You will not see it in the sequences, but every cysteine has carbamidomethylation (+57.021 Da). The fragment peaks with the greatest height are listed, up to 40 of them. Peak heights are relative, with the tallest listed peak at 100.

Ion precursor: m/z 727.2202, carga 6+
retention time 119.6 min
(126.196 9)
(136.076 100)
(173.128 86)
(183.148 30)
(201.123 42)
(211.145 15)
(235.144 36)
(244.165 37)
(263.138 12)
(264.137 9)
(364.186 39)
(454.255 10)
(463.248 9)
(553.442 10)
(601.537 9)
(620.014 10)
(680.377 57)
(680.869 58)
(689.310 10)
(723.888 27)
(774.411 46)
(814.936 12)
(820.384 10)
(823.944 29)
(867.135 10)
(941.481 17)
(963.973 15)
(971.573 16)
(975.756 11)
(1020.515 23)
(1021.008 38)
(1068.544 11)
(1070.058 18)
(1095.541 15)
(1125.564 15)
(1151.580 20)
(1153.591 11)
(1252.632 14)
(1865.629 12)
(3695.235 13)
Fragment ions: y2 244.165, y8 971.573, y11++ 680.377, y12++ 723.888, y13++ 774.411, y14++ 823.944, b2 201.123, b3 364.186, b4 463.248, y14-H2O++ 814.936, a2 173.128, internal IP-CO 183.148, internal IP 211.145, internal YV-CO 235.144, internal YV 263.138, imm Y 136.076
First choice: SLYVSATVILHSGSDMVQAERSGIPIVTSPYQIHFTKTPK
Certainty: low

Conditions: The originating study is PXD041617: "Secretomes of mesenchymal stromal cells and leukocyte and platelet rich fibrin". The sample derives from Homo sapiens. Sample conditions: material: L-PRF conditioned medium; extract: conditioned medium, 3 kDa ultrafiltration. Proteins were cut into peptides with trypsin. Mass spectrometer LTQ Orbitrap Elite, fragmentation HCD.